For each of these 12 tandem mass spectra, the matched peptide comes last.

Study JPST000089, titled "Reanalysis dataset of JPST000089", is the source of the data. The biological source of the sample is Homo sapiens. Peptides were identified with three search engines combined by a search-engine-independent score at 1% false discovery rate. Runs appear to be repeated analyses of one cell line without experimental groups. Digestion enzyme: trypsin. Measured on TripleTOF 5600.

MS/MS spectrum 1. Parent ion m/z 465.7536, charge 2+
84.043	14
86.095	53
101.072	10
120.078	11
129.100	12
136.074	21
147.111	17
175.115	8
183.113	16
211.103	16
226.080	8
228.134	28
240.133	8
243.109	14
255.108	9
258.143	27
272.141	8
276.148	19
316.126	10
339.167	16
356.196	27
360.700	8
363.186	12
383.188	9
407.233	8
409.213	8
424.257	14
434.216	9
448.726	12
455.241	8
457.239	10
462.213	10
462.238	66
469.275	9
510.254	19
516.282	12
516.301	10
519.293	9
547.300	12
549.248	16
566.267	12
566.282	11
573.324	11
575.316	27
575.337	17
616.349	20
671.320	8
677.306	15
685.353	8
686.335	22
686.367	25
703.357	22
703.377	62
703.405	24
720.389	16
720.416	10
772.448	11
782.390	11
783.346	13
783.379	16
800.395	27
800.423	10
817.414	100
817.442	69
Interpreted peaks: y1 (147.111); y3 (462.238); y4 (575.316); y5 (703.377); y6 (817.414); y6^2 (409.213); b2 (228.134); b3 (356.196); b4 (469.275); y1-H2O (129.100); y2-H2O (258.143); y6-NH3 (800.395); b3-NH3 (339.167); prec-NH3^2 (457.239); internal-NQ (243.109); internal-WE (316.126); Imm-E-H2O (84.043); Imm-L/I (86.095); Imm-Q (101.072)
Candidate: LNQLWEK, probability 99%
Cleavages seen: 5 of 6 | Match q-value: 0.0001

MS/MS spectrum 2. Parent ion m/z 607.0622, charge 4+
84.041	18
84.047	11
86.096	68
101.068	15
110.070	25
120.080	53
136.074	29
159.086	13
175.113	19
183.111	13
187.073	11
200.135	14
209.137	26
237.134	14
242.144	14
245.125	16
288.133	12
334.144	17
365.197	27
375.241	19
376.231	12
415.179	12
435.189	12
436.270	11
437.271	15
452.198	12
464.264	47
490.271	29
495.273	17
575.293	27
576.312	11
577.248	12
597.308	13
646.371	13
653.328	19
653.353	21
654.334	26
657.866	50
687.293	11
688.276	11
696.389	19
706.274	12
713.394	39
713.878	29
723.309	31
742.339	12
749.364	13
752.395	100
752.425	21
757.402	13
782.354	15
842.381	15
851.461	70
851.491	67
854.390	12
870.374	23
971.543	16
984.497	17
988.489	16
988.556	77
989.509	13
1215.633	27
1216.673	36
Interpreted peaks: y3 (375.241); y4 (490.271); y5 (653.328); y6 (752.395); y7 (851.461); y11 (1215.633); y12^2 (657.866); b7 (723.309); b8 (870.374); y2-NH3 (245.125); y13-NH3^2 (713.394); b7-NH3 (706.274); internal-GEF (334.144); internal-GGIH (365.197); internal-TGEF (435.189); Imm-L/I (86.096); Imm-H (110.070); Imm-F (120.080); Imm-Y (136.074)
Candidate: YGQSTGEFLQVGGIHVVYDLSR, probability 90%
Cleavages seen: 9 of 21 | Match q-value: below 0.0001

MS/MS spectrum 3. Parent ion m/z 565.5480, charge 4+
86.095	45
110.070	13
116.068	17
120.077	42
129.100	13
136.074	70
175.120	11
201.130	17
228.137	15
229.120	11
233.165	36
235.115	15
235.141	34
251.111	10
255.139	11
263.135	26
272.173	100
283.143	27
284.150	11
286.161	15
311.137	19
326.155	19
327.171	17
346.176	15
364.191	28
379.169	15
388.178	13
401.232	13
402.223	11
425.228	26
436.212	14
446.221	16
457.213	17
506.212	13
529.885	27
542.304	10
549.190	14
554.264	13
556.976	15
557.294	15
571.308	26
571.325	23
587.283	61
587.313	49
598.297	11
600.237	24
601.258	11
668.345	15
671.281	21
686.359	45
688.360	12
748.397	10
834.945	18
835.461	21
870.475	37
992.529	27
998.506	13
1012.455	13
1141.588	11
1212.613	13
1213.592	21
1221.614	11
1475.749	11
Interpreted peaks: y1 (175.120); y2 (272.173); y4 (587.283); y5 (686.359); y10 (1221.614); b2 (263.135); b3 (364.191); y5-H2O (668.345); b3-H2O (346.176); a2 (235.141); internal-PHSYDA (671.281); Imm-L/I (86.095); Imm-H (110.070); Imm-Y (136.074)
Candidate: YVTVLLDPHSYDAVVWEPR, probability 90%
Cleavages seen: 7 of 18 | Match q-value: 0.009

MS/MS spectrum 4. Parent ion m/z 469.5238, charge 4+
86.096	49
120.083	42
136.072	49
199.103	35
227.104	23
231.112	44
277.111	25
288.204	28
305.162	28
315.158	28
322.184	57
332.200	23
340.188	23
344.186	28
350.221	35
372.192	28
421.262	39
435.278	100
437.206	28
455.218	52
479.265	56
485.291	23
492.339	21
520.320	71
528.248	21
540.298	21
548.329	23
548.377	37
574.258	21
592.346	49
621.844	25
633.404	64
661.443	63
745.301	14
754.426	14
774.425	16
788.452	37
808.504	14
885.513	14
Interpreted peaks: y4 (479.265); y5 (592.346); y7 (788.452); y11^2 (621.844); b3 (350.221); b4 (421.262); b5 (520.320); b6 (633.404); y14-H2O^2 (754.426); internal-LPE (340.188); internal-PEID (455.218); Imm-L/I (86.096); Imm-F (120.083)
Candidate: HIVAVLPEIDPVLFQGK, probability 90%
Cleavages seen: 7 of 16 | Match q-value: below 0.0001

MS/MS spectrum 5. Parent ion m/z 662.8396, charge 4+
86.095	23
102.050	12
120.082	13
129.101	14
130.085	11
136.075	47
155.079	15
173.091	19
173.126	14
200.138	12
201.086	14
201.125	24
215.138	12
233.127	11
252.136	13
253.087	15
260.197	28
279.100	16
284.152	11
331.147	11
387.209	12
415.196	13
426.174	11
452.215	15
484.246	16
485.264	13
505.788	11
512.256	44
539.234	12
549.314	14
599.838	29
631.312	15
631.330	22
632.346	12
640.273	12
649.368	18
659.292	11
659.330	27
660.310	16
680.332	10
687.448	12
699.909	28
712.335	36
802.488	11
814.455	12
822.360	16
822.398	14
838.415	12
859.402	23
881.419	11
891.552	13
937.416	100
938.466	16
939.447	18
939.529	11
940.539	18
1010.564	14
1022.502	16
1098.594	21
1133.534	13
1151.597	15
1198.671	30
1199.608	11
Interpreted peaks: y2 (260.197); y6 (687.448); y8 (939.529); y9 (1010.564); y9^2 (505.788); y12^2 (649.368); b2 (201.086); b5 (452.215); b7 (712.335); b8 (859.402); y1-NH3 (130.085); a2 (173.091); internal-PPG (252.136); internal-PGPY (415.196); internal-PPGPY (512.256); Imm-L/I (86.095); Imm-F (120.082); Imm-Y (136.075)
Candidate: AEPPGPYFYDLTVTSAHDQSLVLK, probability 90%
Cleavages seen: 9 of 23 | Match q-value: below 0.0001

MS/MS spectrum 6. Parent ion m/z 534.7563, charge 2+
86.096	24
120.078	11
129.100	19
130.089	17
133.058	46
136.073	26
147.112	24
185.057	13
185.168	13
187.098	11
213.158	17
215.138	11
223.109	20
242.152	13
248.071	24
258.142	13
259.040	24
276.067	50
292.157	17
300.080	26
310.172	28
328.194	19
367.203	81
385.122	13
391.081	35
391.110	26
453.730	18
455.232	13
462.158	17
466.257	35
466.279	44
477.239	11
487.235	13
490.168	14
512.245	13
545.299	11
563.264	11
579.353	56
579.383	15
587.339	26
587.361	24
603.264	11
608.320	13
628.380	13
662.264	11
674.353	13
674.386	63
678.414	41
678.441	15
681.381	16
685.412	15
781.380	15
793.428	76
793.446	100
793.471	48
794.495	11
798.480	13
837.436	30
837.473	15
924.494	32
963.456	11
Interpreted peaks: y1 (147.112); y2 (310.172); y3 (367.203); y4 (466.257); y5 (579.353); y6 (678.414); y7 (793.446); y8^2 (477.239); b2 (276.067); b4 (490.168); y1-NH3 (130.089); a2 (248.071); Imm-L/I (86.096)
Candidate: DC[Carbamidomethyl]DVLVGYK, probability 99%
Cleavages seen: 8 of 8 | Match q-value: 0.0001

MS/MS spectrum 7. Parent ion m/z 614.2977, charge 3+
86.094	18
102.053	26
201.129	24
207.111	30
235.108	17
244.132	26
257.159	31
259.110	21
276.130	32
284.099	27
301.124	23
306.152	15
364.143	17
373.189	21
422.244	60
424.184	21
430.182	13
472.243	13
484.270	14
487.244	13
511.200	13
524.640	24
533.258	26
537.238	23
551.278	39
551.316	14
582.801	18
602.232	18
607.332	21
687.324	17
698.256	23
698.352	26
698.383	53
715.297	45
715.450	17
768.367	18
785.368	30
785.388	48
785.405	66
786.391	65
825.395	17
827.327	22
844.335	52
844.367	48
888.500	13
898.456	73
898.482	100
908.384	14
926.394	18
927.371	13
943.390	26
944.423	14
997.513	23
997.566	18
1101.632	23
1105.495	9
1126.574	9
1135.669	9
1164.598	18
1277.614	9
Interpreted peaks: y3 (422.244); y4 (551.278); y5 (698.352); y6 (785.388); y7 (898.456); y9 (1126.574); b7 (715.297); b8 (844.335); b9 (943.390); y2-H2O (257.159); y6-NH3 (768.367); b7-NH3 (698.256); internal-FEF (424.184); Imm-L/I (86.094)
Candidate: NEGEDGLEVLSFEFQK, probability 90%
Cleavages seen: 7 of 15 | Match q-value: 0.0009

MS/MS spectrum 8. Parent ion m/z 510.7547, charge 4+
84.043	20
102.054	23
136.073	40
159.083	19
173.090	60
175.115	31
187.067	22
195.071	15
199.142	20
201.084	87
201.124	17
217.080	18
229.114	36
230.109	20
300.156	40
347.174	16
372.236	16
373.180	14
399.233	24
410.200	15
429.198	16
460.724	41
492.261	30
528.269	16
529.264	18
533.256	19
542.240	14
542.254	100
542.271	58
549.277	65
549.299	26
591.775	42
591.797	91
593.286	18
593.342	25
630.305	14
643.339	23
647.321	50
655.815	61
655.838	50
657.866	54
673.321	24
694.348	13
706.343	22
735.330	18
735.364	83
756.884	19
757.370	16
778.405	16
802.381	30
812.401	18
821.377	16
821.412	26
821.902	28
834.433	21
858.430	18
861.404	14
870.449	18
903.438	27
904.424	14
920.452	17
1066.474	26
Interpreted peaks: y6^2 (410.200); y7 (920.452); y7^2 (460.724); y8^2 (542.254); y9^2 (591.797); y10^2 (655.815); y11^2 (706.343); y13^2 (821.377); b2 (201.084); b3 (300.156); b5 (528.269); b8 (858.430); y5-NH3 (673.321); y6-NH3 (802.381); y8-NH3 (1066.474); y8-H2O^2 (533.256); a2 (173.090); Imm-E-H2O (84.043); Imm-E (102.054); Imm-Y (136.073)
Candidate: AEVVETTQVYTEEETRR, probability 99%
Cleavages seen: 10 of 16 | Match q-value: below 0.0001

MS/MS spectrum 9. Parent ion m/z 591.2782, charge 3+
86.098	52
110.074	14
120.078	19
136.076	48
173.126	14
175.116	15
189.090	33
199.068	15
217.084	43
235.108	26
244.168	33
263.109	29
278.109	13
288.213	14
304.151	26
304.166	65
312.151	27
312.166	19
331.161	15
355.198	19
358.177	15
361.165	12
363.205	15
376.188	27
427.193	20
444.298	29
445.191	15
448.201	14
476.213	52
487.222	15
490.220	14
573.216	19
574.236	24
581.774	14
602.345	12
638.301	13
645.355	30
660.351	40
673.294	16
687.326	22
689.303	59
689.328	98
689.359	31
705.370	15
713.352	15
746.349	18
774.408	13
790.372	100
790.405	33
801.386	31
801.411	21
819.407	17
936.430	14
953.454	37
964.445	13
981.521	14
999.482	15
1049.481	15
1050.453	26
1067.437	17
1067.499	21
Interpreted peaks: y1 (175.116); y2 (304.166); y4 (476.213); y6 (689.328); y7 (790.372); y8 (953.454); y9 (1067.499); b2 (217.084); b4 (445.191); b7 (819.407); y5-NH3 (573.216); y9-H2O (1049.481); y9-NH3 (1050.453); y10-H2O^2 (581.774); b2-H2O (199.068); b3-H2O (312.151); b4-H2O (427.193); b6-H2O (687.326); b7-H2O (801.386); b8-H2O (964.445); a2 (189.090); internal-IDF (376.188); Imm-L/I (86.098); Imm-Y (136.076)
Candidate: DTIDFLNYTVNGDER, probability 99%
Cleavages seen: 9 of 14 | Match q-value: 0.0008

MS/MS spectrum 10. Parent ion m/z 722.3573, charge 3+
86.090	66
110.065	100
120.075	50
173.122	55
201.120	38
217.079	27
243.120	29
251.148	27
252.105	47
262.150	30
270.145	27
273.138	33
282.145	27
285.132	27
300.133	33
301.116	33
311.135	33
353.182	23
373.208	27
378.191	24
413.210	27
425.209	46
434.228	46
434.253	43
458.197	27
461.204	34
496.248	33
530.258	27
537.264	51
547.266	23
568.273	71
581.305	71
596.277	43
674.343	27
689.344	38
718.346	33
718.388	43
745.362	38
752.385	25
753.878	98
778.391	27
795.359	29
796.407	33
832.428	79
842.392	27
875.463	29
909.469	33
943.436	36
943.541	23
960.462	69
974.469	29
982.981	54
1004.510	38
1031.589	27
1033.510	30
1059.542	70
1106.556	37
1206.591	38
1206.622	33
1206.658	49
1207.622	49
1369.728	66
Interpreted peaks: y4 (434.228); y5 (581.305); y8 (960.462); y9 (1059.542); y10 (1206.591); y12^2 (753.878); y16^2 (982.981); y17^2 (1033.510); b2 (201.120); y8-NH3 (943.436); y12-NH3^2 (745.362); y16-NH3^2 (974.469); b3-H2O (270.145); internal-HYFV (547.266)
Candidate: VTSEELHYFVQNHFTSAR, probability 90%
Cleavages seen: 8 of 17 | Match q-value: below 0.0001

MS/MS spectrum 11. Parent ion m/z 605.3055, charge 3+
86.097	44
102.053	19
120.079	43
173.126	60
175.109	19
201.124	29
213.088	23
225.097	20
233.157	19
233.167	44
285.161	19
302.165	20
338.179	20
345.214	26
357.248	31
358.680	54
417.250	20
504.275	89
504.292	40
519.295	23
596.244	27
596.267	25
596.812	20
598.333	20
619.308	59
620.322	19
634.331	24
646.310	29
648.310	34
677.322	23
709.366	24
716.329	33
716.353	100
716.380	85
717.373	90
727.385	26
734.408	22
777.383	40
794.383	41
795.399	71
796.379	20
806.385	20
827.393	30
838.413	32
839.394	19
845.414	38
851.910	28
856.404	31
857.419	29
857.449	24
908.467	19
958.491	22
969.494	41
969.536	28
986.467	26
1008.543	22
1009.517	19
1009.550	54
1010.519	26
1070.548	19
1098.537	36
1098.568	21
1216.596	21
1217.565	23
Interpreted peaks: y3 (417.250); y4 (504.275); y5 (619.308); y6 (716.353); y6^2 (358.680); y7 (845.414); y8 (958.491); y11^2 (677.322); y13^2 (777.383); b5 (598.333); b6 (727.385); b7 (856.404); b8 (969.494); b9 (1098.537); y7-H2O (827.393); b6-H2O (709.366); b7-H2O (838.413); a2 (233.167); a9 (1070.548); Imm-L/I (86.097); Imm-F (120.079)
Candidate: IFLSHEELEPDSIER, probability 99%
Cleavages seen: 10 of 14 | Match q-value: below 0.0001

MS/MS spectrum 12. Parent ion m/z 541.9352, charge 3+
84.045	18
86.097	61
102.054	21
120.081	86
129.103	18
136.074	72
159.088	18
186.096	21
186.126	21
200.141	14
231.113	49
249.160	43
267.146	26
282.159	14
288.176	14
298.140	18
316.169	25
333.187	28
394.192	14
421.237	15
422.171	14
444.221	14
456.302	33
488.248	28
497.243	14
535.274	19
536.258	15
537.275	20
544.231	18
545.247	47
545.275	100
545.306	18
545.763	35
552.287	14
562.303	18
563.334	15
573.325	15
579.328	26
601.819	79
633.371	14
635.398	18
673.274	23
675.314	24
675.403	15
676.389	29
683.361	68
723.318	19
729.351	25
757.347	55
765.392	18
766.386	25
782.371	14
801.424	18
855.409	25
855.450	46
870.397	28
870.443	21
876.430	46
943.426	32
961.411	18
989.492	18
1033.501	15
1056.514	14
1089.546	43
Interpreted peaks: y2 (333.187); y6 (876.430); y7^2 (488.248); y8 (1089.546); y8^2 (545.275); y9^2 (601.819); b3 (422.171); b8 (1033.501); y1-H2O (129.103); y2-NH3 (316.169); y3-H2O (444.221); a1 (84.045); a2 (231.113); prec-NH3^3 (536.258); Imm-L/I (86.097); Imm-E (102.054); Imm-F (120.081); Imm-Y (136.074)
Candidate: [Gln->pyro-Glu]-QFYINVEREEWK, probability 99%
Cleavages seen: 6 of 11 | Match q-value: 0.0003